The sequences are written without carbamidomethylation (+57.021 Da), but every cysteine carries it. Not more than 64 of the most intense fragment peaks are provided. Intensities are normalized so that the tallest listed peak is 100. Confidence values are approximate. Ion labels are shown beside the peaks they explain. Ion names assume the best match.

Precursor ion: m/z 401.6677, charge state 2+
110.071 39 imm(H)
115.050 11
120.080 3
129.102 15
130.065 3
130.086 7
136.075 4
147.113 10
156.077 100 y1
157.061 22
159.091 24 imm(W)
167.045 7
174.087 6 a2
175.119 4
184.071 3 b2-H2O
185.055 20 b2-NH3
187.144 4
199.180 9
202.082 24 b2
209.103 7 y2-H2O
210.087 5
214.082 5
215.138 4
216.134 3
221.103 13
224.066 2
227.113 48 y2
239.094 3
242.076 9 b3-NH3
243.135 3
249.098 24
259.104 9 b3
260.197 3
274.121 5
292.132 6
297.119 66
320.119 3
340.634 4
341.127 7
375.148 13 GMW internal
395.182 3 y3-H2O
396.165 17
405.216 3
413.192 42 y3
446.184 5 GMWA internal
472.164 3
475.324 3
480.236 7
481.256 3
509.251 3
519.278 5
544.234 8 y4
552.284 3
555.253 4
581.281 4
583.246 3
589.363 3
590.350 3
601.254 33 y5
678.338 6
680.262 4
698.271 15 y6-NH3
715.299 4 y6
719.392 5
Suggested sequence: SNGMWAH, probability 0.99
Calculated mass: 801.3228 Da
Precursor error: -2.4 ppm
Matched intensity: 55%
Protein match: Arginyl-tRNA--protein transferase 1 (ATE1, O95260)
Organism: Homo sapiens
Measured neutral mass: 801.321 Da
Stretches of unproven order: none

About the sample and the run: The sample comes from Homo sapiens. Peptides were fragmented with HCD.